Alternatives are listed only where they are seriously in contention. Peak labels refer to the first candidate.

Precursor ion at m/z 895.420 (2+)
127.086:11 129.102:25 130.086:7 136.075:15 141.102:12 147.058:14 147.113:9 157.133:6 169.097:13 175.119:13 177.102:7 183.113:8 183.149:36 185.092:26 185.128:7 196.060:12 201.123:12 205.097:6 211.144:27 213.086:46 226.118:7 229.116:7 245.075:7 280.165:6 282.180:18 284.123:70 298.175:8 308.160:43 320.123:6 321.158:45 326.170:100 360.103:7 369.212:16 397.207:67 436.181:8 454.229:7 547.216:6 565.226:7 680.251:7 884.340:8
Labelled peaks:
y1-H2O+ 129.102
y1-NH3+ 130.086
int PA-CO 141.102
y1+ 147.113
int LA-CO 157.133
int PA 169.097
int GF-CO 177.102
int PL-CO 183.149
a2+ 185.092
int LA 185.128
int DL-CO 201.123
int GF 205.097
int PL 211.144
b2+ 213.086
int DL 229.116
int DE 245.075
int PLA 282.180
int PAD 284.123
a3+ 298.175
b3-H2O+ 308.160
int GFD 320.123
y2+ 321.158
b3+ 326.170
int DED 360.103
a4+ 369.212
b4+ 397.207
y3+ 436.181
int PADLG 454.229
y4-H2O+ 547.216
y4+ 565.226
y5+ 680.251
y7+ 884.340
ID: DPLAIPADLGFDEDC(pam)K (strong)
Modifications: propionamide on C15
Elemental formula: C78H120N18O28S
Calculated monoisotopic mass: 1788.8240 Da
Intensity explained: 89%
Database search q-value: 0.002
Residues the ladder does not order: D1-P2, I5-L9, G10-F11

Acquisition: The protease here was trypsin. These are HCD spectra.